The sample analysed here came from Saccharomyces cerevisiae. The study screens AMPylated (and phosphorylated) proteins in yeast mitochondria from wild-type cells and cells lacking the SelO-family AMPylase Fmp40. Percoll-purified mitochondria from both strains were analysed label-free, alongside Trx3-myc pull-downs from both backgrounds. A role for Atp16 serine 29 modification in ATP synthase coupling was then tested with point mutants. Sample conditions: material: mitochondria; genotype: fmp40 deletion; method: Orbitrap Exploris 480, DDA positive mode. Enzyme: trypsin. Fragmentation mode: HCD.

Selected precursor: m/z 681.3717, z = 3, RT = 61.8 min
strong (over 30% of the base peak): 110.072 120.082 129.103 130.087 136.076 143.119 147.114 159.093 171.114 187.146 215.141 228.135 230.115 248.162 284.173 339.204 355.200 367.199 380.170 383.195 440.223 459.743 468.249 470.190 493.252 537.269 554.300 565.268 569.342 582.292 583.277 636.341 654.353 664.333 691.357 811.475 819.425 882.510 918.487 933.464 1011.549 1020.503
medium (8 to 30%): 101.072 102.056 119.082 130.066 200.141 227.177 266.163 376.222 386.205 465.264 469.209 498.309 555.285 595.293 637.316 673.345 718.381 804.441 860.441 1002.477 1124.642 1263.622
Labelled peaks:
* 493.252 = b(5)+
* 129.103 = y(1)-H2O+
* 882.510 = y(8)+
* 110.072 = imm. H
* 918.487 = b(9)+
* 284.173 = y(2)+
* 147.114 = y(1)+
* 554.300 = y(10)-NH3++
* 691.357 = b(7)+
* 380.170 = b(4)+
* 130.087 = y(1)-NH3+
* 459.743 = b(9)++
* 811.475 = y(7)+
* 1011.549 = y(9)+
* 569.342 = y(5)+
* 102.056 = imm. E
* 673.345 = b(7)-H2O+
* 101.072 = a(2)+
* 498.309 = y(4)+
* 804.441 = b(8)+
* 266.163 = y(2)-H2O+
* 1124.642 = y(10)+
Suggested sequence: AGHNIPTLNLEAELATLHK [strong]
Modifications: none
Molecular formula: C90H148N26O28
Monoisotopic mass: 2041.0956 Da
Error: -1.2 ppm
Share of listed intensity explained: 38%
Bond coverage: 12 of 18
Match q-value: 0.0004
Order not shown by the fragments: A1-N4, P6-T7, E13-L14, T16-L17